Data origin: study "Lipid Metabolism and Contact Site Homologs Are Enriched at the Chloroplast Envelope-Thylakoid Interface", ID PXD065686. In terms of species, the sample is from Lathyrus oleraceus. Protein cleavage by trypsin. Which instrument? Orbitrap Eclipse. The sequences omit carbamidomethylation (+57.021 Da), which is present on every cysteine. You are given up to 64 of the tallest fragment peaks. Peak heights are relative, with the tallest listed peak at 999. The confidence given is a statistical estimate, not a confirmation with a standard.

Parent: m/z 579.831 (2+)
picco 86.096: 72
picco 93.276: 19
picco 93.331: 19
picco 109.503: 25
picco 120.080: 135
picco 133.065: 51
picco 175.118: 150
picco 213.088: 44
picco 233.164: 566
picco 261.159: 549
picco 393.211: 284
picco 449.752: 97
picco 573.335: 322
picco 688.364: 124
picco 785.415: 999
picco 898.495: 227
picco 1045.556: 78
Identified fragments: 86.096 = immonium L/I; 120.080 = immonium F; 175.118 = y1; 213.088 = internal-PD; 233.164 = a2; 261.159 = b2; 393.211 = y7 2+; 449.752 = y8 2+; 573.335 = y5; 688.364 = y6; 785.415 = y7; 898.495 = y8; 1045.556 = y9
Possible sequences:
* IFLPDGLLDR | 99%
Monoisotopic mass: 1157.6445 Da | Taxon: Pisum sativum | Precursor neutral mass: 1157.647 Da